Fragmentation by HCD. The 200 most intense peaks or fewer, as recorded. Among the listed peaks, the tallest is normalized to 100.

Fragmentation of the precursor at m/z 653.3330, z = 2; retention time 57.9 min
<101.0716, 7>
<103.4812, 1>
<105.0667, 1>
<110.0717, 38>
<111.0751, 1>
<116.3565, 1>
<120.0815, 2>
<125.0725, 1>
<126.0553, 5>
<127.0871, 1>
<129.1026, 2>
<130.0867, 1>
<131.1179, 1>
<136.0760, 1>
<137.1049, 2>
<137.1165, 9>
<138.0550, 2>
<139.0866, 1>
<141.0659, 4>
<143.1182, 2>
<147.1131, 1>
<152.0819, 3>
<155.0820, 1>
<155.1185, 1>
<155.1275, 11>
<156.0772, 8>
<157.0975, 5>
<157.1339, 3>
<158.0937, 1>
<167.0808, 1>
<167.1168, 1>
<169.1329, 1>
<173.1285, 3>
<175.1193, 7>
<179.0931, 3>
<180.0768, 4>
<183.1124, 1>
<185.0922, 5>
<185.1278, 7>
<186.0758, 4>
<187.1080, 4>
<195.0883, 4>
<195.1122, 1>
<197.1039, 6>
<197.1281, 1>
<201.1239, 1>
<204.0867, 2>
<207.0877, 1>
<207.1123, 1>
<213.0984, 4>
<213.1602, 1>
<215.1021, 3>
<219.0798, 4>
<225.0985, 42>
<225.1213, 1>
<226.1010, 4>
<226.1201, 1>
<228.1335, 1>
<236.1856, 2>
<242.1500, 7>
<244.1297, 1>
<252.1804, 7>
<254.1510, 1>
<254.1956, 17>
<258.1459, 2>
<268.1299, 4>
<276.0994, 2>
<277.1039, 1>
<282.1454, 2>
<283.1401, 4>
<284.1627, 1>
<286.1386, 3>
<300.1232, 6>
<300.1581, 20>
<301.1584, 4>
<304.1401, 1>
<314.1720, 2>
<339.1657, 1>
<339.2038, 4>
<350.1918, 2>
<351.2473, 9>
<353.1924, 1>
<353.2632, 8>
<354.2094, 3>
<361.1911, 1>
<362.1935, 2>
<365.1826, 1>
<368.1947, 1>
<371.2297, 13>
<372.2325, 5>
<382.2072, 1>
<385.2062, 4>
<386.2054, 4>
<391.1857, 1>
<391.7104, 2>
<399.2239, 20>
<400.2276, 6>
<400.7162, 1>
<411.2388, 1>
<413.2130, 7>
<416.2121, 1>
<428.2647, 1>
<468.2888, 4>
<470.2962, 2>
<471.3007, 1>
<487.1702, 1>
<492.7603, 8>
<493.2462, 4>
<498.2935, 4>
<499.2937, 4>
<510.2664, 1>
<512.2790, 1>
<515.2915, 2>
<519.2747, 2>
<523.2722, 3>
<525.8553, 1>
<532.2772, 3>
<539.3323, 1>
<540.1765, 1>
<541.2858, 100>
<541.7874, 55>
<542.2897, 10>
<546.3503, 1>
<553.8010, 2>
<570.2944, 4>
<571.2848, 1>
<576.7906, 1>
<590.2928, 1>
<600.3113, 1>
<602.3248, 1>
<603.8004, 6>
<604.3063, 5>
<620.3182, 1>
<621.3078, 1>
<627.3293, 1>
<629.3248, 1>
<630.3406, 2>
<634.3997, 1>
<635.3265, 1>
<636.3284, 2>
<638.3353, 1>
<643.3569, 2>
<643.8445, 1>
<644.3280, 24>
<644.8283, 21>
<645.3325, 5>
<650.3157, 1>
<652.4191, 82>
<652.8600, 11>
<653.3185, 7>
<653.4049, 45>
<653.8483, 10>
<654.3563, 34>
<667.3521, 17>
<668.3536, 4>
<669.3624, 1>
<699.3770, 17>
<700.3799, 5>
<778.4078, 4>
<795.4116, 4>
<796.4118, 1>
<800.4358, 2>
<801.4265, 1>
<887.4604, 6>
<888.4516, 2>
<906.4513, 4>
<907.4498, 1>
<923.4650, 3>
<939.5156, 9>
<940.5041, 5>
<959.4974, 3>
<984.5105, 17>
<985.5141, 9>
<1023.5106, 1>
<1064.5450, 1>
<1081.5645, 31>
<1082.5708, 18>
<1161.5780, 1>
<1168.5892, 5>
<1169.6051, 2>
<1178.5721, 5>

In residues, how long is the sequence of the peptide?
The peptide is 13 residues long.

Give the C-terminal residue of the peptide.
The residue is arginine (R).

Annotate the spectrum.
175.1193 is y1, 428.2647 is y4, 515.2915 is y5, 602.3248 is y6, 699.3770 is y7, 350.1918 is y7^2+, 800.4358 is y8, 400.7162 is y8^2+, 887.4604 is y9, 984.5105 is y10, 492.7603 is y10^2+, 1081.5645 is y11, 541.2858 is y11^2+, 1168.5892 is y12, 225.0985 is b2, 158.0937 is y1-NH3, 411.2388 is y4-NH3, 391.7104 is y8-H2O^2+, 1064.5450 is y11-NH3, 532.2772 is y11-H2O^2+, 207.0877 is b2-H2O, 197.1039 is a2, 644.3280 is precursor-H2O^2+, 127.0871 is int(PG-CO), 129.1026 is int(GV-CO), 155.0820 is int(PG), 157.0975 is int(GV), 167.0808 is int(SP-H2O), 167.1168 is int(PP-CO), 185.0922 is int(SP), 195.1122 is int(PP), 254.1510 is int(PGV), 268.1299 is int(PST-H2O), 282.1454 is int(SPP), 286.1386 is int(PST), 110.0717 is Imm-H, 111.0751 is Imm-H isotope, 226.1010 is b2 isotope, 541.7874 is y11^2+ isotope, 542.2897 is y11^2+ 2nd isotope, 644.8283 is precursor-H2O^2+ isotope, 645.3325 is precursor-H2O^2+ 2nd isotope, 700.3799 is y7 isotope, 985.5141 is y10 isotope, 1082.5708 is y11 isotope

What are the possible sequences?
HSPPSTPSSPGVR (confidence 99%)

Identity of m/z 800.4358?
m/z 800.4358 represents y8, namely the last 8 residues (TPSSPGVR), charge 1+.

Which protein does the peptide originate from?
CapZ-interacting protein (RCSD1, Q6JBY9), residues 119 to 131.

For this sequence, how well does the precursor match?
The calculated m/z equals 653.3309; accordingly, the error equals +3.2 ppm.